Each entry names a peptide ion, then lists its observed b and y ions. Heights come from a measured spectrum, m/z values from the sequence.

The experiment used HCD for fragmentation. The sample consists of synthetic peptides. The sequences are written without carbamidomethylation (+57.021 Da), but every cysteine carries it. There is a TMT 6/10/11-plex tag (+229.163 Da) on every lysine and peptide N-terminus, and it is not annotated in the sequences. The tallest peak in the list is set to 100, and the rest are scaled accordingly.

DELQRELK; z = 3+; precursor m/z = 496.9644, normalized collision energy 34
245.184: I = 2 <y2²⁺>
345.197: I = 51 <b1>
376.276: I = 100 <y1>
387.755: I = 10 <y4²⁺>
436.245: I = 42 <b5²⁺>
451.785: I = 7 <y5²⁺>
474.240: I = 86 <b2>
489.360: I = 83 <y2>
500.767: I = 30 <b6²⁺>
508.327: I = 76 <y6²⁺>
557.309: I = 12 <b7²⁺>
572.848: I = 90 <y7²⁺>
587.324: I = 66 <b3>
618.402: I = 58 <y3>
715.382: I = 20 <b4>

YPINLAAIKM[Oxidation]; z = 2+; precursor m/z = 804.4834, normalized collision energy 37
393.234: I = 100 <b1>
490.286: I = 7 <b2>
523.311: I = 9 <y2>
603.370: I = 10 <b3>
636.395: I = 4 <y3>
707.432: I = 7 <y4>
717.413: I = 20 <b4>
721.960: I = 17 <b9²⁺>
778.469: I = 6 <y5>
830.497: I = 13 <b5>
891.553: I = 3 <y6>
901.534: I = 14 <b6>
972.572: I = 18 <b7>
1005.596: I = 3 <y7>
1085.656: I = 12 <b8>
1215.733: I = 9 <y9>

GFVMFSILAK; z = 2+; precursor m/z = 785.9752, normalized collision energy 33
287.192: I = 28 <b1>
376.276: I = 100 <y1>
434.260: I = 66 <b2>
447.313: I = 77 <y2>
533.328: I = 77 <b3>
560.397: I = 69 <y3>
664.369: I = 73 <b4>
760.513: I = 58 <y5>
811.437: I = 38 <b5>
898.469: I = 51 <b6>
907.581: I = 49 <y6>
1011.553: I = 39 <b7>
1038.622: I = 44 <y7>
1124.638: I = 46 <b8>
1137.690: I = 24 <y8>
1195.675: I = 28 <b9>

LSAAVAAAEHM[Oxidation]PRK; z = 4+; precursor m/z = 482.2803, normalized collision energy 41
305.180: I = 1 <y5³⁺>
315.218: I = 5 <y3²⁺>
343.254: I = 7 <b1>
371.873: I = 2 <y7³⁺>
376.276: I = 8 <y1>
388.736: I = 3 <y4²⁺>
395.552: I = 2 <y8³⁺>
430.286: I = 17 <b2>
457.266: I = 10 <y5²⁺>
501.323: I = 57 <b3>
521.787: I = 7 <y6²⁺>
557.305: I = 12 <y7²⁺>
572.361: I = 100 <b4>
592.824: I = 11 <y8²⁺>
628.343: I = 9 <y9²⁺>
671.429: I = 24 <b5>
742.466: I = 5 <b6>

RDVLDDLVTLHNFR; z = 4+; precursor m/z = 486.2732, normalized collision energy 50
175.119: I = 22 <y1>
193.639: I = 4 <b1²⁺>
251.153: I = 43 <b2²⁺>
287.148: I = 7 <y4²⁺>
300.687: I = 7 <b3²⁺>
322.187: I = 8 <y2>
357.229: I = 7 <b4²⁺>
386.271: I = 4 <b1>
414.742: I = 55 <b5²⁺>
436.230: I = 10 <y3>
472.256: I = 100 <b6²⁺>
501.298: I = 4 <b2>
528.798: I = 3 <b7²⁺>
573.289: I = 14 <y4>
600.367: I = 3 <b3>
686.373: I = 4 <y5>
713.451: I = 2 <b4>
828.478: I = 10 <b5>
943.505: I = 24 <b6>
1056.589: I = 1 <b7>

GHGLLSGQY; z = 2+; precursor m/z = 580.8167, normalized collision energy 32
182.081: I = 22 <y1>
287.192: I = 3 <b1>
297.682: I = 44 <b4²⁺>
310.140: I = 7 <y2>
354.224: I = 36 <b5²⁺>
367.161: I = 3 <y3>
397.740: I = 22 <b6²⁺>
424.251: I = 11 <b2>
426.250: I = 17 <b7²⁺>
454.193: I = 3 <y4>
481.272: I = 43 <b3>
594.356: I = 100 <b4>
707.440: I = 65 <b5>
737.383: I = 5 <y7>
794.472: I = 26 <b6>
851.494: I = 35 <b7>
979.552: I = 14 <b8>

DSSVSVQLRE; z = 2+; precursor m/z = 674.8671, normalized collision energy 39
148.060: I = 4 <y1>
304.162: I = 17 <y2>
345.197: I = 66 <b1>
417.246: I = 14 <y3>
432.229: I = 19 <b2>
519.261: I = 58 <b3>
545.304: I = 6 <y4>
601.341: I = 19 <b9²⁺>
618.330: I = 53 <b4>
644.373: I = 7 <y5>
705.362: I = 100 <b5>
731.405: I = 15 <y6>
804.430: I = 37 <b6>
830.473: I = 7 <y7>
917.505: I = 11 <y8>
932.489: I = 26 <b7>
1004.537: I = 60 <y9>
1045.573: I = 7 <b8>

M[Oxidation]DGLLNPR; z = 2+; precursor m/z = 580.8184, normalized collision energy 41
175.119: I = 43 <y1>
272.172: I = 31 <y2>
386.215: I = 7 <y3>
492.233: I = 6 <b2>
499.299: I = 8 <y4>
612.383: I = 3 <y5>
662.338: I = 18 <b4>
669.404: I = 100 <y6>
775.422: I = 7 <b5>
784.431: I = 28 <y7>
889.465: I = 2 <b6>

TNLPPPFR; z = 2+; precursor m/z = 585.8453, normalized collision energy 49
175.119: I = 45 <y1>
322.187: I = 2 <y2>
331.218: I = 23 <b1>
419.240: I = 10 <y3>
445.261: I = 100 <b2>
516.293: I = 18 <y4>
558.345: I = 80 <b3>
613.346: I = 27 <y5>
655.398: I = 2 <b4>
726.430: I = 3 <y6>
840.473: I = 3 <y7>

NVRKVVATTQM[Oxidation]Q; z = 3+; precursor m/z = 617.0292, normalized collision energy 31
147.076: I = 33 <y1>
294.112: I = 30 <y2>
422.170: I = 2 <y3>
443.282: I = 1 <b2>
478.824: I = 1 <b4²⁺>
523.218: I = 1 <y4>
528.358: I = 3 <b5²⁺>
577.892: I = 8 <b6²⁺>
613.411: I = 11 <b7²⁺>
663.935: I = 13 <b8²⁺>
714.459: I = 27 <b9²⁺>
778.488: I = 100 <b10²⁺>
852.006: I = 26 <b11²⁺>

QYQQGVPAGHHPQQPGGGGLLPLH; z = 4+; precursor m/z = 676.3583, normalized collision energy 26
156.077: I = 8 <y1>
358.229: I = 2 <b1>
366.214: I = 15 <y3>
459.264: I = 9 <y10²⁺>
479.298: I = 2 <y4>
521.292: I = 5 <b2>
590.645: I = 31 <y18³⁺>
595.971: I = 4 <b14³⁺>
623.667: I = 2 <y19³⁺>
635.849: I = 3 <y13²⁺>
648.338: I = 2 <b10²⁺>
649.351: I = 12 <b3>
704.350: I = 3 <b19³⁺>
716.868: I = 5 <b11²⁺>
742.045: I = 4 <b20³⁺>
763.446: I = 2 <y8>
772.908: I = 2 <y15²⁺>
777.409: I = 5 <b4>
779.740: I = 2 <b21³⁺>
801.418: I = 3 <y16²⁺>
829.423: I = 2 <b13²⁺>
834.431: I = 37 <b5>
836.937: I = 5 <y17²⁺>
885.463: I = 100 <y18²⁺>
893.453: I = 7 <b14²⁺>
917.520: I = 8 <y10>
933.499: I = 18 <b6>
963.508: I = 4 <y20²⁺>
1270.690: I = 3 <y13>

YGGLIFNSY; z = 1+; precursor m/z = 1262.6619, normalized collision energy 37
269.113: I = 1 <y2>
393.234: I = 20 <b1>
450.255: I = 16 <b2>
507.276: I = 78 <b3>
620.361: I = 100 <b4>
733.445: I = 34 <b5>
880.513: I = 8 <b6>
994.556: I = 8 <b7>

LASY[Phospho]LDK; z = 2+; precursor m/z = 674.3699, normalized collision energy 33
343.254: I = 63 <b1>
376.276: I = 100 <y1>
414.291: I = 38 <b2>
467.728: I = 2 <y5²⁺>
491.303: I = 11 <y2>
501.323: I = 11 <b3>
503.246: I = 2 <y6²⁺>
604.387: I = 9 <y3>
744.353: I = 5 <b4>
847.416: I = 7 <y4>
857.437: I = 6 <b5>
934.448: I = 24 <y5>
972.464: I = 45 <b6>
1005.486: I = 37 <y6>